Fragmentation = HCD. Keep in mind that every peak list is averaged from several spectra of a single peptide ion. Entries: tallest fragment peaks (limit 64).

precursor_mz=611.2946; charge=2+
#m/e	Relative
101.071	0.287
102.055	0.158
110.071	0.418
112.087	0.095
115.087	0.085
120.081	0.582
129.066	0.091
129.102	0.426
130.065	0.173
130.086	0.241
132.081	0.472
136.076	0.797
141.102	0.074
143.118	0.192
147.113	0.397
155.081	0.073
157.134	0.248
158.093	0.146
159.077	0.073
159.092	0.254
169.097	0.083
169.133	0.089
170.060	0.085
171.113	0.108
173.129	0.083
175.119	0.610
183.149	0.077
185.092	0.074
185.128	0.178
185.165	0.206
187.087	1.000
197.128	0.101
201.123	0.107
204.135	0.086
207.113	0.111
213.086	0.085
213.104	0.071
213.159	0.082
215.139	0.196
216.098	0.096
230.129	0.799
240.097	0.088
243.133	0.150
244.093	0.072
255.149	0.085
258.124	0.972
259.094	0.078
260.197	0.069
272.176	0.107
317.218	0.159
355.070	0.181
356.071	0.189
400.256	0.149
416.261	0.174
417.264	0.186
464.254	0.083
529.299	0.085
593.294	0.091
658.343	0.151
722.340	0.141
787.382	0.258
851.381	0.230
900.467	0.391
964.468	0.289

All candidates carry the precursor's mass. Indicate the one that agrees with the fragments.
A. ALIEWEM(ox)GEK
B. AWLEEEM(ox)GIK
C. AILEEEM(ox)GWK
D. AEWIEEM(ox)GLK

Selected: B, AWLEEEM(ox)GIK. In terms of matched b and y ions, the counts are 2 for A, 9 for B, 2 for C and 6 for D.

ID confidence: 99%
Fragment ions:
147.113	y1
260.197	y2
317.218	y3
464.254	y4
593.294	y5
722.340	y6
851.381	y7
964.468	y8
258.124	b2
129.102	y1-H2O
130.086	y1-NH3
400.256	y4-CH4SO
529.299	y5-CH4SO
658.343	y6-CH4SO
787.382	y7-CH4SO
900.467	y8-CH4SO
230.129	a2
102.055	immonium E
159.092	immonium W